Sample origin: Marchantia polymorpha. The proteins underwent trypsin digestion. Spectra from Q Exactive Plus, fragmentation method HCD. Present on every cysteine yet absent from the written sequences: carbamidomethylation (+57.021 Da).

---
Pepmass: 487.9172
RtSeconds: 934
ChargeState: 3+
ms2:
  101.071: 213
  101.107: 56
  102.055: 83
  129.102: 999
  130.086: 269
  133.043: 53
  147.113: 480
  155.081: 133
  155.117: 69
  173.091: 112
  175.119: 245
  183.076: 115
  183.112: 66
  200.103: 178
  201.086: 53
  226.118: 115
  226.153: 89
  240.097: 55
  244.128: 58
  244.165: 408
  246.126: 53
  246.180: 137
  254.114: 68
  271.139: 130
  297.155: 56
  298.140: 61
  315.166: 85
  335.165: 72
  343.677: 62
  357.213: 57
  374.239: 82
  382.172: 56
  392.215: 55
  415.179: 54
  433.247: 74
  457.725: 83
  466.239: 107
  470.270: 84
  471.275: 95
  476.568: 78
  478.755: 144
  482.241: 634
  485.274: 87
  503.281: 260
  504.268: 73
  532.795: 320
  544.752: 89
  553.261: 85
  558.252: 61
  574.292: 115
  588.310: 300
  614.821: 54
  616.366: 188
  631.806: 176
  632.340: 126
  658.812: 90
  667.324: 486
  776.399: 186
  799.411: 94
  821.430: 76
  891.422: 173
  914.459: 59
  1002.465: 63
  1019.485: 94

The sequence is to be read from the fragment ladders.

A neutral mass of 1460.730 Da follows from the precursor at m/z 487.9172 with charge 3+.

y series, reading in from the C-terminus, initial value water plus a proton (19.018):
y1 147.113: +128.095 = K
y2 246.180: +99.067 = V
y3 374.239: +128.059 = Q
y4 503.281: +129.042 = E
y5 616.366: +113.085 = L/I
y6 776.399: +160.033 = C(+57.02)
y7 891.422: +115.023 = D
y8 1019.485: +128.063 = Q
Gap from the last y ion to MH+: 442.25 = unidentified residues

That gives [442.25 Da]QDCLEQVK; these steps do not settle the rest. Each L may be isoleucine.

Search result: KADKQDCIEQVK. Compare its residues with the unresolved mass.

KADK weighs 442.254, for the gap of 442.25.
Whole peptide: calculated 1460.729 Da, measured 1460.730.

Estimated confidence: 99%
Peak labels: {"y1": 147.113, "y2": 246.180, "y3": 374.239, "y4": 503.281, "y5": 616.366, "y6": 776.399, "y7": 891.422, "y8": 1019.485, "y9^2": 574.292, "y10^2": 631.806, "y11^2": 667.324, "b3": 315.166, "b6^2": 343.677, "b9^2": 544.752, "y1-18": 129.102, "y1-17": 130.086, "y3-17": 357.213, "y4-18": 485.274, "y11-17^2": 658.812, "b2-17": 183.112, "b3-18": 297.155, "b3-17": 298.140, "b6-17^2": 335.165, "b7-17^2": 415.179, "a1": 101.107, "prec-17^3": 482.241, "int(DK)": 244.128, "Imm-Q": 101.071, "Imm-E": 102.055, "Imm-C(cam)": 133.043}